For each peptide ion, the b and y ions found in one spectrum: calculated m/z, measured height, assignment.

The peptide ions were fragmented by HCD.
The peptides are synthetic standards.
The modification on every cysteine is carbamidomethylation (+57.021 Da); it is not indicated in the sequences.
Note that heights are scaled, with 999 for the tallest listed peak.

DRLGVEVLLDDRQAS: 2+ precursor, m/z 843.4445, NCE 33
106.050 20 y(1)
272.135 100 b(2)
385.214 30 b(7)^2+
461.247 360 y(4)
541.309 40 b(5)
576.274 779 y(5)
670.352 140 b(6)
755.405 80 b(13)^2+
769.420 100 b(7)
785.931 999 y(14)^2+
790.923 120 b(14)^2+
804.385 90 y(7)
882.504 110 b(8)
917.469 80 y(8)
995.588 180 b(9)
1016.537 120 y(9)
1110.615 599 b(10)
1145.580 150 y(10)
1225.642 220 b(11)
1244.648 40 y(11)
1301.670 100 y(12)
1414.754 90 y(13)

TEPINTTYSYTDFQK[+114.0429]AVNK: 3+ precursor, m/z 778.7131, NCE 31
147.113 320 y(1)
231.098 999 b(2)
261.156 889 y(2)
360.224 320 y(3)
431.261 480 y(4)
474.767 140 y(7)^2+
582.804 110 y(9)^2+
673.399 519 y(5)
789.383 190 y(12)^2+
801.458 440 y(6)
839.907 140 y(13)^2+
947.453 360 y(15)^2+
948.526 370 y(7)
1052.521 400 y(17)^2+
1063.553 490 y(8)
1164.601 549 y(9)
1327.664 140 y(10)
1414.696 440 y(11)
1577.759 150 y(12)

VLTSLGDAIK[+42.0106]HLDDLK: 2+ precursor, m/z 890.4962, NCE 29
147.113 290 y(1)
213.160 659 b(2)
260.197 699 y(2)
314.207 220 b(3)
375.224 190 y(3)
401.239 170 b(4)
490.251 190 y(4)
514.324 80 b(5)
547.814 30 y(9)^2+
571.345 20 b(6)
603.335 250 y(5)
605.327 20 y(10)^2+
633.838 120 y(11)^2+
686.372 100 b(7)
690.380 130 y(12)^2+
733.896 250 y(13)^2+
740.394 609 y(6)
757.409 100 b(8)
784.420 609 y(14)^2+
840.962 160 y(15)^2+
870.493 30 b(9)
910.499 559 y(7)
1023.583 240 y(8)
1040.599 60 b(10)
1094.620 350 y(9)
1177.658 70 b(11)
1209.647 250 y(10)
1266.669 999 y(11)
1290.742 60 b(12)
1379.753 220 y(12)
1405.769 60 b(13)
1466.785 190 y(13)
1520.796 160 b(14)
1567.833 190 y(14)
1633.880 20 b(15)

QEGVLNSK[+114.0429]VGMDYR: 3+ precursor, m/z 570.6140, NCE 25
175.119 30 y(1)
258.108 60 b(2)
315.130 20 b(3)
321.139 20 y(5)^2+
338.182 350 y(2)
370.673 50 y(6)^2+
414.198 40 b(4)
453.209 90 y(3)
485.751 10 b(8)^2+
491.742 70 y(7)^2+
535.258 120 y(8)^2+
584.250 120 y(4)
592.280 120 y(9)^2+
641.271 999 y(5)
648.822 270 y(10)^2+
686.830 20 b(12)^2+
698.356 20 y(11)^2+
726.867 130 y(12)^2+
728.357 50 b(7)
740.340 549 y(6)
791.388 40 y(13)^2+
970.495 20 b(8)
982.477 30 y(7)
1069.510 40 y(8)
1183.552 20 y(9)

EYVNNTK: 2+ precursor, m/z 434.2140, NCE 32
147.113 260 y(1)
248.160 260 y(2)
288.161 60 y(5)^2+
293.113 20 b(2)
362.203 240 y(3)
476.246 999 y(4)
575.315 789 y(5)
738.378 30 y(6)

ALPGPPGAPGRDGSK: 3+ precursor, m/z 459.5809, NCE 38
147.113 150 y(1)
185.128 140 b(2)
234.145 10 y(2)
291.166 80 y(3)
358.688 220 y(7)^2+
394.206 50 y(8)^2+
422.717 60 y(9)^2+
471.244 799 y(10)^2+
519.770 470 y(11)^2+
548.281 100 y(12)^2+
562.294 10 y(5)
596.807 20 y(13)^2+
619.316 70 y(6)
716.369 729 y(7)
787.406 120 y(8)
844.427 420 y(9)
941.480 999 y(10)
1038.533 30 y(11)
1095.554 50 y(12)

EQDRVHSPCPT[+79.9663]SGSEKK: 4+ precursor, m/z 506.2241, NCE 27
138.108 80 y(2)^2+
147.113 430 y(1)
274.656 100 y(5)^2+
275.208 500 y(2)
318.172 220 y(6)^2+
383.186 300 b(6)^2+
404.250 60 y(3)
426.702 430 b(7)^2+
475.228 160 b(8)^2+
491.282 130 y(4)
548.304 370 y(5)
550.587 110 y(14)^3+
555.243 999 b(9)^2+
585.747 170 y(10)^2+
588.929 90 y(15)^3+
628.305 170 b(5)
635.336 380 y(6)
765.364 200 b(6)
816.350 240 y(7)
852.396 130 b(7)

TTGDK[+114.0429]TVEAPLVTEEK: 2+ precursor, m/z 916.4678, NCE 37
147.113 240 y(1)
203.103 220 b(2)
276.155 380 y(2)
375.151 70 b(4)
405.198 190 y(3)
506.246 999 y(4)
605.314 420 y(5)
617.289 100 b(5)
815.451 799 y(7)
817.405 90 b(7)
886.488 410 y(8)
1015.531 320 y(9)
1017.485 50 b(9)
1114.599 230 y(10)
1215.647 250 y(11)

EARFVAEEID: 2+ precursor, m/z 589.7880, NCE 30
134.045 60 y(1)
201.087 50 b(2)
247.129 180 y(2)
376.171 60 y(3)
402.206 50 b(7)^2+
466.727 80 b(8)^2+
603.325 90 b(5)
674.362 100 b(6)
803.405 280 b(7)
932.447 999 b(8)
1045.531 20 b(9)

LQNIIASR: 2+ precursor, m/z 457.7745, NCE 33
175.119 529 y(1)
242.150 290 b(2)
262.151 50 y(2)
333.188 230 y(3)
356.193 140 b(3)
446.272 440 y(4)
559.356 200 y(5)
673.399 999 y(6)
801.458 130 y(7)

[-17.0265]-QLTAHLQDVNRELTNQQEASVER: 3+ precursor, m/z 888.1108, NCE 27
175.119 280 y(1)
225.123 20 b(2)
304.162 40 y(2)
326.171 200 b(3)
397.208 30 b(4)
403.230 30 y(3)
473.733 10 y(8)^2+
490.262 90 y(4)
530.755 20 y(9)^2+
534.267 999 b(5)
561.299 220 y(5)
581.278 20 y(10)^2+
630.328 70 b(11)^2+
637.820 20 y(11)^2+
647.351 420 b(6)
690.342 160 y(6)
694.849 170 b(12)^2+
751.392 240 b(13)^2+
775.410 200 b(7)
780.392 220 y(13)^2+
801.915 120 b(14)^2+
818.400 180 y(7)
837.414 190 y(14)^2+
858.937 100 b(15)^2+
886.948 639 y(15)^2+
890.437 280 b(8)
922.966 150 b(16)^2+
944.461 400 y(16)^2+
946.459 90 y(8)
986.995 80 b(17)^2+
989.505 70 b(9)
1008.491 909 y(17)^2+
1051.517 70 b(18)^2+
1060.502 120 y(9)
1065.033 899 y(18)^2+
1087.035 40 b(19)^2+
1103.548 20 b(10)
1130.551 20 b(20)^2+
1133.562 240 y(19)^2+
1161.549 140 y(10)
1169.081 50 y(20)^2+
1274.634 40 y(11)
1403.676 20 y(12)
1501.776 20 b(13)

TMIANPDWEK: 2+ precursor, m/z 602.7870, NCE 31
147.113 70 y(1)
233.095 999 b(2)
276.155 40 y(2)
337.661 20 y(5)^2+
346.180 180 b(3)
417.217 40 b(4)
462.235 290 y(3)
577.262 80 y(4)
674.314 909 y(5)
788.357 460 y(6)
859.394 909 y(7)
972.479 979 y(8)
1103.519 30 y(9)

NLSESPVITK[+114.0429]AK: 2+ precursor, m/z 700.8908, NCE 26
147.113 50 y(1)
228.134 619 b(2)
315.166 110 b(3)
435.774 30 y(7)^2+
444.209 80 b(4)
460.288 50 y(3)
479.290 60 y(8)^2+
531.241 200 b(5)
561.336 150 y(4)
587.327 360 y(10)^2+
643.869 120 y(11)^2+
674.420 90 y(5)
840.446 50 b(8)
870.541 809 y(7)
957.573 549 y(8)
1086.615 300 y(9)
1173.647 999 y(10)
1254.669 50 b(11)

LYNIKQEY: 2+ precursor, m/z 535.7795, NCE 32
182.081 759 y(1)
277.155 599 b(2)
391.198 629 b(3)
439.182 210 y(3)
504.282 70 b(4)
567.277 999 y(4)
680.361 360 y(5)
794.404 919 y(6)
889.478 120 b(7)
957.468 290 y(7)